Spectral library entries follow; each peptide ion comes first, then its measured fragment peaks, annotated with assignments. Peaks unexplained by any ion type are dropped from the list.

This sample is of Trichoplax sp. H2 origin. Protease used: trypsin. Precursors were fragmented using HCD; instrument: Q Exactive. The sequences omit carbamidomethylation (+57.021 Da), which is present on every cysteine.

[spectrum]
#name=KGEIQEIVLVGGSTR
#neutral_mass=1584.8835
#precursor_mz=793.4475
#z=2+
(175.119,480) [y1+]
(315.165,363) [b3+]
(400.257,232) [a4+]
(428.254,326) [b4+]
(477.242,999) [y5+]
(685.350,390) [b6+]
(689.400,344) [y7+]
(788.460,877) [y8+]
(798.440,271) [b7+]
(901.551,353) [y9+]
(1158.631,521) [y11+]
Conf.: 0.99